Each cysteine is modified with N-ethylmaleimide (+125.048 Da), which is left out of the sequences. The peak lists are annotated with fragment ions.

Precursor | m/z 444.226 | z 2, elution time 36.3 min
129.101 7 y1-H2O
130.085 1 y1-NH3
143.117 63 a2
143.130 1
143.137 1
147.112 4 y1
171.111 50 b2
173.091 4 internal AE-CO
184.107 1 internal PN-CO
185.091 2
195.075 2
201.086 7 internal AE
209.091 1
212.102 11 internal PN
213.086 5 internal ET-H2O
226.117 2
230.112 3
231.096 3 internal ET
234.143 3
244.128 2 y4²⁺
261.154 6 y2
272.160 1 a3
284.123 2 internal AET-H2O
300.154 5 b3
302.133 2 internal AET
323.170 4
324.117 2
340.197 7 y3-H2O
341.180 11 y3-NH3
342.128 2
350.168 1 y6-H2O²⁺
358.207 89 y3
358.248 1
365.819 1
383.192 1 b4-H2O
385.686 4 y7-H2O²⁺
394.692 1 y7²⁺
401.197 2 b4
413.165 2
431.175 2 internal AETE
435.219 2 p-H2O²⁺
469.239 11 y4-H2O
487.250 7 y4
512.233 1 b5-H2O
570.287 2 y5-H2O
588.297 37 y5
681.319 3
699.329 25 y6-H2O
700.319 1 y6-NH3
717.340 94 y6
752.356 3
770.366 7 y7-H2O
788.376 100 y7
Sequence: VAETEPNK, probability 99%
Modified residues: none
Elemental formula: C37H62N10O15
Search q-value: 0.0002

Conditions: The study covers Yarrowia lipolytica and Rhodotorula toruloides. Conditions of this sample: strain: IFO0880; material: cells; method: label-free data-dependent acquisition, Orbitrap Fusion Lumos. Proteins were proteolysed with trypsin. Method used for fragmentation: HCD.